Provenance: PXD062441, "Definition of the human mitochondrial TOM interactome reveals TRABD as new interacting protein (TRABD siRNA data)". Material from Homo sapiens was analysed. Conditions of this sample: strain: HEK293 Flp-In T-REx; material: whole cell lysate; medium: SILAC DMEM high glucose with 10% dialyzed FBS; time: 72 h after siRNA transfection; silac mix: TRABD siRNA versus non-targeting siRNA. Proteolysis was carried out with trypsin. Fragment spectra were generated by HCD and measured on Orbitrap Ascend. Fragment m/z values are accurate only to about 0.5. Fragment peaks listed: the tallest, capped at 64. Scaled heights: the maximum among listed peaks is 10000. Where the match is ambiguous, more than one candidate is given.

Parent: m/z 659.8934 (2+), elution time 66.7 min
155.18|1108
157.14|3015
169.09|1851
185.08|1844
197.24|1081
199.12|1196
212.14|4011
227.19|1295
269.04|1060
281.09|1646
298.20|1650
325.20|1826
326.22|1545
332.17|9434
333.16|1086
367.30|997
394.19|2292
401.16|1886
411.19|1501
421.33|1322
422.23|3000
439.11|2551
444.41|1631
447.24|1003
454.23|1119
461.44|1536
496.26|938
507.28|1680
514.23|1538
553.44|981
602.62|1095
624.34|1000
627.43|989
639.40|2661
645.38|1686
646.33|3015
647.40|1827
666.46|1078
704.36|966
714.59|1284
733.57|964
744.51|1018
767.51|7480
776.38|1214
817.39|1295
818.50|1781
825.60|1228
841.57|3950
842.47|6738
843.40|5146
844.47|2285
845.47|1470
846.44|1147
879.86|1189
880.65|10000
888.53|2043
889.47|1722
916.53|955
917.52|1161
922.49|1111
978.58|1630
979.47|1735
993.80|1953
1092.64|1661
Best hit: GGPNIITLADIVK(+8) (firm)
Mods: a heavy SILAC label on K13 | Elemental formula: C53[13C]6H103N13[15N]2O18 | Theoretical neutral mass: 1317.7748 Da | Precursor mass error: -1.9 ppm | Explained intensity: 28% | Neutral mass: 1317.772 Da | Stretches of unproven order: G1-P3, A9-D10, I11-V12
Assignments: y8 (880.65), y7 (767.51), b3 (212.14), b5-NH3 (422.23), b5 (439.11), y9 (993.80), a4 (298.20), a5 (411.19), b5-H2O (421.33), y1 (155.18), y6 (666.46), y3 (367.30), y5 (553.44)